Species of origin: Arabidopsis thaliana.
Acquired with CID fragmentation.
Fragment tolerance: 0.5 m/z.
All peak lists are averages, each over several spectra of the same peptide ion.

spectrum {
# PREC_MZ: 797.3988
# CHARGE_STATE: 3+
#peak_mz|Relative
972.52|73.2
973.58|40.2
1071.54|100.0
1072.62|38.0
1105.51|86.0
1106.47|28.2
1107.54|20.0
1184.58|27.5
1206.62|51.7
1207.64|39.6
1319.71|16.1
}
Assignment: (+304.21)-YFVEEVITGYDETDLHR
Probability correct: 90%
Mods: an iTRAQ 8-plex tag on the N-terminus; Formula: C101[13C]7H160N25[15N]O35; Theoretical neutral mass: 2389.1745 Da; Share of listed intensity explained: 96%; Backbone bonds with an ion: 4 of 16; Protein: Sucrose-phosphate synthase 1 (SPS1, Q94BT0); Protein positions: 43-59; Residues the ladder does not order: Y1-E5, G9-R17
Identified fragments: y9 at 1105.51 | y10 at 1206.62 | y11 at 1319.71 | b5 at 972.52 | b6 at 1071.54 | b7 at 1184.58 | b5 isotope at 973.58 | b6 isotope at 1072.62 | y9 isotope at 1106.47 | y10 isotope at 1207.64